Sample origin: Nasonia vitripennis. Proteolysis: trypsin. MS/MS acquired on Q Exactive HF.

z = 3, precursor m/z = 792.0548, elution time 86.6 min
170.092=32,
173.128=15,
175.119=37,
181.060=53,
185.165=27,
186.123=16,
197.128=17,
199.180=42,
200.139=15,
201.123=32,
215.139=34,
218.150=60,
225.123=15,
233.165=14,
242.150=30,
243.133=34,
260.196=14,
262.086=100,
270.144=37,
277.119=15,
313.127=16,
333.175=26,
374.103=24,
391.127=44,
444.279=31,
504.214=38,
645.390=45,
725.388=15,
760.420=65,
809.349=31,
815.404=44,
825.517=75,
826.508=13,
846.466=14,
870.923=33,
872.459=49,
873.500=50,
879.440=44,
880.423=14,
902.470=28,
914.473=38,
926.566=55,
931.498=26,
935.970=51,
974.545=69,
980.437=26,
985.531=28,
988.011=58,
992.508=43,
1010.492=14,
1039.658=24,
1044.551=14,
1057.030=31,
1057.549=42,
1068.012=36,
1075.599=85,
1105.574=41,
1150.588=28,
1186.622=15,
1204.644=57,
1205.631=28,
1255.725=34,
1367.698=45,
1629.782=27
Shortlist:
* NM(+15.99)ELLQDFYETTLDALKDAK: near certain
Modifications: oxidation on M2; Elemental formula: C104H164N24O37S; Explained intensity: 52%; Bonds covered: 14 of 19; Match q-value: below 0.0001; From protein: COP9 signalosome complex subunit 2 (100120074, A0A7M7GLA0); Residues: 125-144; Species: Nasonia vitripennis; Order not shown by the fragments: N1-M2, D7-F8, A15-K17, A19-K20
Fragment annotation:
197.128: int TL-H2O
200.139: y2-H2O
201.123: y2-NH3
215.139: int TL
218.150: y2
225.123: int EL-H2O
242.150: int LQ
243.133: int EL
262.086: b2
333.175: y3
374.103: b3-NH3
391.127: b3
504.214: b4
645.390: y6
760.420: y7
815.404: y14 2+
870.923: y15-NH3 2+
873.500: y8
879.440: y15 2+
935.970: y16 2+
974.545: y9
992.508: y17 2+
1057.030: y18 2+
1075.599: y10
1186.622: y11-H2O
1204.644: y11
1367.698: y12
1629.782: y14